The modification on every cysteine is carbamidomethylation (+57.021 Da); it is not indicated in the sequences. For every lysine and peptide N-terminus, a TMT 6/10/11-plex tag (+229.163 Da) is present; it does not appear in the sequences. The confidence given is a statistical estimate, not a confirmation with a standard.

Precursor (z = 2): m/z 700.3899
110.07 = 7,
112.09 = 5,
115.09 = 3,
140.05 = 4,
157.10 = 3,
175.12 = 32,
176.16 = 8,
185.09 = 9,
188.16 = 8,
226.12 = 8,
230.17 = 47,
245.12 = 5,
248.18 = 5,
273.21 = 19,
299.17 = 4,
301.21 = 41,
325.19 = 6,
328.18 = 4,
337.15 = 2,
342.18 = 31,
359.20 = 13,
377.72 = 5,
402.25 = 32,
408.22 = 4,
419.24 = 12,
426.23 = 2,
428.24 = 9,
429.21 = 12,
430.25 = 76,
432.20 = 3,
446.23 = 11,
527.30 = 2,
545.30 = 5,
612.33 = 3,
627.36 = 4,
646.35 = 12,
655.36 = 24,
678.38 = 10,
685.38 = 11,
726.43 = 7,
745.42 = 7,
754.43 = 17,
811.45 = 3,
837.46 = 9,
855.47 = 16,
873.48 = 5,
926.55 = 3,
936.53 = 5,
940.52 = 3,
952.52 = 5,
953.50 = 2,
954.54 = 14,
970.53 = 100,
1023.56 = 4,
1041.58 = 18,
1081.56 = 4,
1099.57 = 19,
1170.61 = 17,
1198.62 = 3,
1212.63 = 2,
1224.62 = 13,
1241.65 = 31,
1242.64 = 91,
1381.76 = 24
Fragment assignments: 175.12 = y1 +R; 359.20 = y3 +PS; 446.23 = y4 +S; 545.30 = y5 +V; 646.35 = y6 +T; 745.42 = y7 +V; 873.48 = y8 +Q; 970.53 = y9 +P; 1099.57 = y10 +E; 301.21 = b1 +A; 430.25 = b2 +E; 527.30 = b3 +P; 655.36 = b4 +Q; 754.43 = b5 +V; 855.47 = b6 +T; 954.54 = b7 +V; 1041.58 = b8 +S; 245.12 = y2-NH3; 342.18 = y3-NH3; 429.21 = y4-NH3; 952.52 = y9-H2O; 953.50 = y9-NH3; 1081.56 = y10-H2O; 837.46 = b6-H2O; 936.53 = b7-H2O; 1023.56 = b8-H2O; 273.21 = a1; 402.25 = a2; 627.36 = a4; 726.43 = a5; 926.55 = a7; 157.10 = SP-CO internal; 185.09 = SP internal; 226.12 = PQ internal; 325.19 = PQV internal; 426.23 = PQVT internal; 612.33 = PQVTVS internal; 112.09 = imm. R-NH3; 230.17 = cleaved tag
Best hit: AEPQVTVSPSR
Estimated confidence: 99%
Other contenders: none in contention
Modified residues: only the fixed ones
Elemental formula: C57[13C]4H103N16[15N]O20
Error: -1.2 ppm
Explained intensity: 69%
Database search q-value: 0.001
Species: Nematostella vectensis
Precursor neutral mass: 1398.765 Da
Termini: one end was not made by the enzyme

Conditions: Sample source (organism): Nematostella vectensis. Sample details: material: decellularized mesoglea (extracellular matrix). The proteins underwent trypsin digestion. Mass spectrometer used: Q Exactive.